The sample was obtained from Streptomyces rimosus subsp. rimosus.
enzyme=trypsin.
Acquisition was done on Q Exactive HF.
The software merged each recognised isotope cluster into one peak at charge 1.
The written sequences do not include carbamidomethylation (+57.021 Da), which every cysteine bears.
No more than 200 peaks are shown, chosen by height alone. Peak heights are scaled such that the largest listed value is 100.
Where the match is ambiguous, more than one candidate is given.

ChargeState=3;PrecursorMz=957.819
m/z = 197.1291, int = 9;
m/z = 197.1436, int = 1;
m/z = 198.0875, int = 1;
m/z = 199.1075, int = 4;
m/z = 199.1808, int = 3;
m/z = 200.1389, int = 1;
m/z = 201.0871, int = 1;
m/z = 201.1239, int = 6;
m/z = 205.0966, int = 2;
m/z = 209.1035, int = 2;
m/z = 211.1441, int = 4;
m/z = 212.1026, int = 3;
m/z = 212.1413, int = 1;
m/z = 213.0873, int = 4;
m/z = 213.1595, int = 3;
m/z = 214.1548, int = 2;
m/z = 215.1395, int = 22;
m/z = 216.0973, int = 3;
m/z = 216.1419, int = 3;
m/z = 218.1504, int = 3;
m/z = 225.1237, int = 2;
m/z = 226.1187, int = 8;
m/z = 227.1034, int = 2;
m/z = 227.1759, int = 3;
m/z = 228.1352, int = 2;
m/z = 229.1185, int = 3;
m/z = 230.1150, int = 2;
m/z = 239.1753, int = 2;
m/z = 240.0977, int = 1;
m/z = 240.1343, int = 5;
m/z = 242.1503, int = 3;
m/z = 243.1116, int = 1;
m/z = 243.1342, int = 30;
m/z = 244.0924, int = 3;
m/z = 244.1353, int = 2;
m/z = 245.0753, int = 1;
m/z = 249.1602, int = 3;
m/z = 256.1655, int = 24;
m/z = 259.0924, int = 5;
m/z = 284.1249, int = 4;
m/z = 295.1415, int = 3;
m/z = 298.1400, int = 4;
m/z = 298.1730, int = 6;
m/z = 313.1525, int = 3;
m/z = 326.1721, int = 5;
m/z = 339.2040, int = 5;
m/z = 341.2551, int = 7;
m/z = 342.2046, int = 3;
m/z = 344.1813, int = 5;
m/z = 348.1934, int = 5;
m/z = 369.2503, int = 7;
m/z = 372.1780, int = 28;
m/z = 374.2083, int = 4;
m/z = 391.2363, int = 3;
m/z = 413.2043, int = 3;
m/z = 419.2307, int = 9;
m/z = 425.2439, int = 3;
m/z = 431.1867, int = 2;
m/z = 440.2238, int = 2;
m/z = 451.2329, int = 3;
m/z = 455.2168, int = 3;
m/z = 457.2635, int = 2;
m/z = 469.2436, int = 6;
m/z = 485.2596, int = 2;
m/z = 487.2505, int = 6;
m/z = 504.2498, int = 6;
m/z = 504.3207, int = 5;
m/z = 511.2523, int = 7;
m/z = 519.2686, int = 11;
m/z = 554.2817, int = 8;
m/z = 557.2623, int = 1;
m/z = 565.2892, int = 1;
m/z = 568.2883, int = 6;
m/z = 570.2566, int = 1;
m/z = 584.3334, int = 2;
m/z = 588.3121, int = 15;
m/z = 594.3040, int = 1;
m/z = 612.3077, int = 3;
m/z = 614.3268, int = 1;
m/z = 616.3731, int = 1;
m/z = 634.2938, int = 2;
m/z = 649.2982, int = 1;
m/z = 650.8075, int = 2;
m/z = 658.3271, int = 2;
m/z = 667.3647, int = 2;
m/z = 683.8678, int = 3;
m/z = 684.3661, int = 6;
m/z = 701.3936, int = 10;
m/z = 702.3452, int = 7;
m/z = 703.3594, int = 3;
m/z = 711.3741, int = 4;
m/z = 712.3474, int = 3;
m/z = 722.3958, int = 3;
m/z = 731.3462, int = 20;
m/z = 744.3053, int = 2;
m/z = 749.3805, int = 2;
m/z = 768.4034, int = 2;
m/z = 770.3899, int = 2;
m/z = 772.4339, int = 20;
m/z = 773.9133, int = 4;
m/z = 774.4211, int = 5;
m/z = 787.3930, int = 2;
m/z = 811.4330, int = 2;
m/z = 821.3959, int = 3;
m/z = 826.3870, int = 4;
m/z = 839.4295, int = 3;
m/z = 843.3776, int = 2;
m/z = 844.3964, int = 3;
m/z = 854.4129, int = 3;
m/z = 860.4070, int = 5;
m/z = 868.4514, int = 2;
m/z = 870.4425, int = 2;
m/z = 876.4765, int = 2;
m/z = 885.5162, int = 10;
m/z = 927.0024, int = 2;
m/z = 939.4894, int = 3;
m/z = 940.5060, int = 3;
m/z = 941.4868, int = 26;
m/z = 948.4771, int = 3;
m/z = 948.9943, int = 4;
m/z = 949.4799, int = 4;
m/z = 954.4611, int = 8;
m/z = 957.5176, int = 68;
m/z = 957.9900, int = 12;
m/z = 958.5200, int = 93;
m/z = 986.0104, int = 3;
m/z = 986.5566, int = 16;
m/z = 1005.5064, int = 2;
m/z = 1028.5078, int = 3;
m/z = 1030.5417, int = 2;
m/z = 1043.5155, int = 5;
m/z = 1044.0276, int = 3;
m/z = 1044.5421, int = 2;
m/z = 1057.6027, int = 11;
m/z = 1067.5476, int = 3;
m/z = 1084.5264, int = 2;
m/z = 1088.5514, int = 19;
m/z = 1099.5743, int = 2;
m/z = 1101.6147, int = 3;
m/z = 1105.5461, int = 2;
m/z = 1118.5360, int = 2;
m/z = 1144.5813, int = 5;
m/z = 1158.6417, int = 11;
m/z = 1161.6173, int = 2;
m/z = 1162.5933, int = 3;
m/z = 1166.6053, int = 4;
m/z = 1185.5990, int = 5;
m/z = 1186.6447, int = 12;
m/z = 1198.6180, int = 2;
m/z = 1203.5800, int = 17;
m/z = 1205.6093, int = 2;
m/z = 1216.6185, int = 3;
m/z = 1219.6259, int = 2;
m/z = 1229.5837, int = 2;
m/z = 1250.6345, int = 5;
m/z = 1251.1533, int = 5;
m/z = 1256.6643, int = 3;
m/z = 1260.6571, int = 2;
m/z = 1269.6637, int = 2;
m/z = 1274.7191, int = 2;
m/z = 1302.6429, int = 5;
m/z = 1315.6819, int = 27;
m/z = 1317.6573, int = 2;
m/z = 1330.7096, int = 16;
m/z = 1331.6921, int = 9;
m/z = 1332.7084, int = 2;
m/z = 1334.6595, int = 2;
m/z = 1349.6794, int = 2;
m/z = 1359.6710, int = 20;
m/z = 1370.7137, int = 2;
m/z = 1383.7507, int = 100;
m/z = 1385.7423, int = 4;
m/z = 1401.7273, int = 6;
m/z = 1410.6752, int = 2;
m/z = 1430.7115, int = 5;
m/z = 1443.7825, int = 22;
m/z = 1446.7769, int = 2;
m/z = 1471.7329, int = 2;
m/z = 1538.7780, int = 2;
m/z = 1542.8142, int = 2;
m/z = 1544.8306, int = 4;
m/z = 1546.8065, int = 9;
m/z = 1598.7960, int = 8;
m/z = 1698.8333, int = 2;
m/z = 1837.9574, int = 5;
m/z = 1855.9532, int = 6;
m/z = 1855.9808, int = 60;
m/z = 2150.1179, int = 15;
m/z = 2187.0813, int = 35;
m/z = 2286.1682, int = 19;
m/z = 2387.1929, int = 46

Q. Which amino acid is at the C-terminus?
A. R, arginine.

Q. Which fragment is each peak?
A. 588.31 y(5), 701.39 y(6) +L, 772.43 y(7) +A, 885.52 y(8) +I, 986.56 y(9) +T, 1057.60 y(10) +A, 1186.64 y(11) +E, 1315.68 y(12) +E, 1443.78 y(13) +K, 722.40 y(13)(2+), 1855.98 y(17), 986.01 y(18)(2+) +D, 1043.52 y(19)(2+) +D, 2187.08 y(20) +T, 2286.17 y(21) +V, 2387.19 y(22) +T, 1250.63 y(23)(2+) +I, 243.13 b(2) +LE, 372.18 b(3) +E, 485.26 b(4) +I, 684.37 y(6)-17, 1837.96 y(17)-18, 1185.60 y(22)-17(2+), 225.12 b(2)-18, 667.36 b(6)-18, 1410.68 b(13)-18, 1538.78 b(14)-18, 215.14 a(2), 344.18 a(3), 457.26 a(4), 200.14 int(QV-28), 201.09 int(EA), 201.12 int(TV), 213.09 int(DP), 228.14 int(QV), 229.12 int(VE), 242.15 int(ALG), 259.09 int(EE), 413.20 int(PDTV), 216.14 a(2) M+1, 244.14 b(2) M+1

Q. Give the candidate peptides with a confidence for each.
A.
1) LEEITVTDDPDTVKEEATIALGQVER, probability 0.99